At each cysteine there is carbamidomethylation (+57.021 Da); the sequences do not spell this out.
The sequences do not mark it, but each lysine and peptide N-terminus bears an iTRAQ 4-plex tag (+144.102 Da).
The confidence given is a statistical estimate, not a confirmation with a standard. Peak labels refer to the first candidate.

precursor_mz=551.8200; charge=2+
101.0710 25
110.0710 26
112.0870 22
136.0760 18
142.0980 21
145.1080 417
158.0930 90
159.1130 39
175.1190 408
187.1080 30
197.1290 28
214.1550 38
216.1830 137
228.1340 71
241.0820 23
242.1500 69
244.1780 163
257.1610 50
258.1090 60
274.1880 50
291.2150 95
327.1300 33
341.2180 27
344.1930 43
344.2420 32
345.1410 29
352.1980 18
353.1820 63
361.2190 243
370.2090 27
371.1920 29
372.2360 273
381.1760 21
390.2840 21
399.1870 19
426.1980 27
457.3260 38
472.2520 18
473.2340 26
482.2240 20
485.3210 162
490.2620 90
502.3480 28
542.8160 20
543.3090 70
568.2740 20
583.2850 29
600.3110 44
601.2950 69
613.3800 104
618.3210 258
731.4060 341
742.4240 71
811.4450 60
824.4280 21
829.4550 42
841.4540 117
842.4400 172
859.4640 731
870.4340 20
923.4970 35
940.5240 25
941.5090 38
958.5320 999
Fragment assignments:
m/z 101.0710: immonium Q
m/z 112.0870: immonium R-NH3
m/z 145.1080: whole tag
m/z 158.0930: y1-NH3
m/z 159.1130: SV-CO internal
m/z 175.1190: y1
m/z 187.1080: SV internal
m/z 214.1550: QI-CO internal
m/z 216.1830: a1
m/z 242.1500: QI internal
m/z 244.1780: b1
m/z 257.1610: y2-NH3
m/z 258.1090: QE internal
m/z 274.1880: y2
m/z 327.1300: QES-H2O internal
m/z 344.1930: y3-NH3
m/z 344.2420: a2
m/z 345.1410: QES internal
m/z 353.1820: IQE-H2O internal
m/z 361.2190: y3
m/z 370.2090: QIQ internal
m/z 371.1920: IQE internal
m/z 372.2360: b2
m/z 457.3260: a3
m/z 472.2520: y4-H2O
m/z 473.2340: y4-NH3
m/z 485.3210: b3
m/z 490.2620: y4
m/z 542.8160: parent-H2O++
m/z 543.3090: parent-NH3++
m/z 600.3110: y5-H2O
m/z 601.2950: y5-NH3
m/z 613.3800: b4
m/z 618.3210: y5
m/z 731.4060: y6
m/z 742.4240: b5
m/z 811.4450: b6-H2O
m/z 829.4550: b6
m/z 841.4540: y7-H2O
m/z 842.4400: y7-NH3
m/z 859.4640: y7
Proposed sequence: VQIQESVR
P(correct): 99%
Mods: only the fixed ones | Molecular formula: C44[13C]3H83N14[15N]O15 | Precursor error: -0.9 ppm | Bonds covered: 7 of 7 | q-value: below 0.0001 | Species: Mus musculus | Stretches of unproven order: none

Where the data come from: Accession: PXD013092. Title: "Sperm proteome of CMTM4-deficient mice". The specimen is from Mus musculus. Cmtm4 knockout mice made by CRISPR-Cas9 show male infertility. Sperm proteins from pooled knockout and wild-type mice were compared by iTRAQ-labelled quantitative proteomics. The sample: material: sperm; itraq mix: Cmtm4 knockout and wild type. The proteins underwent trypsin digestion. Instrument: Q Exactive.